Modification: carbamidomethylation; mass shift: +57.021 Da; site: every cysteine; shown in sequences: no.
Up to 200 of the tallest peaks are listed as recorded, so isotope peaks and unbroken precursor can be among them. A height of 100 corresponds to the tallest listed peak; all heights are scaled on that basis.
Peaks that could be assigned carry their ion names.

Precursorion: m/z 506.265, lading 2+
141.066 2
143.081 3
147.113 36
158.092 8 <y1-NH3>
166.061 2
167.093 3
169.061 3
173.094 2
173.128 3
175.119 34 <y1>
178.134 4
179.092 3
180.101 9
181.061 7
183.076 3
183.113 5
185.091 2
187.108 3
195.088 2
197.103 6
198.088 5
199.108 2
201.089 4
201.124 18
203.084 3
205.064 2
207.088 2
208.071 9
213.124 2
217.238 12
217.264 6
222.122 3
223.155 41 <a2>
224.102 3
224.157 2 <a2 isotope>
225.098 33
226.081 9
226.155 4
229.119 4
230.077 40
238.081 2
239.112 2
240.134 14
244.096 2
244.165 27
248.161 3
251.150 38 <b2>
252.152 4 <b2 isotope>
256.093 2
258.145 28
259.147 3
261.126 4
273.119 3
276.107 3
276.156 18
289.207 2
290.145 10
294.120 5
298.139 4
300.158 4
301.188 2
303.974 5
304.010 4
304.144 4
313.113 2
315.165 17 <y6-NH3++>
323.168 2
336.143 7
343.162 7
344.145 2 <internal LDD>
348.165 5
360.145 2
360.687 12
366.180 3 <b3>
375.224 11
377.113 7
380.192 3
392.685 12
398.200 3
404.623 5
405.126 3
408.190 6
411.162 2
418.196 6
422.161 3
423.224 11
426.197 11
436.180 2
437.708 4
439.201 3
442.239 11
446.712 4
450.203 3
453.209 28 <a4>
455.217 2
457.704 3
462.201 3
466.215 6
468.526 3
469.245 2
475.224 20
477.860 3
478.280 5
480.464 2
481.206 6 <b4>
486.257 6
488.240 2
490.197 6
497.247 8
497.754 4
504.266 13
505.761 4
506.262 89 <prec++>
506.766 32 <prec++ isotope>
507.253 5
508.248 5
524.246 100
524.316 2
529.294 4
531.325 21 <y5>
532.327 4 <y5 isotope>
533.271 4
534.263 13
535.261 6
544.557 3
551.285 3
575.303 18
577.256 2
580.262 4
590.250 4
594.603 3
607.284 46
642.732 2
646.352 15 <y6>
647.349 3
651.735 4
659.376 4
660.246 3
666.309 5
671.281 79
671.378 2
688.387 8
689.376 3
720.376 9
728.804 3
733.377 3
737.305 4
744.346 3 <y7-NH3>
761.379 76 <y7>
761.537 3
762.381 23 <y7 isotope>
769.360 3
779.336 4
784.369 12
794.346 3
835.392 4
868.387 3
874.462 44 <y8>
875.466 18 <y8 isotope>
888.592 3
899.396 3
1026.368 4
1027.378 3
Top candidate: HLDDITAAR
Estimated probability: 99%
Runners-up: none
PTMs: none
Formula: C42H70N14O15
Matched intensity: 33%
Bond coverage: 5 of 8
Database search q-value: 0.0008
Source protein: DNA-directed RNA polymerase II subunit GRINL1A (POLR2M, Q17QE3)
Position in protein: 285-293

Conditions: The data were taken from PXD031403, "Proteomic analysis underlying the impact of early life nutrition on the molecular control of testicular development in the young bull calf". Sample from Bos taurus. Sample conditions: material: testes parenchyma. The digest was prepared with trypsin. Instrument: Q Exactive, HCD.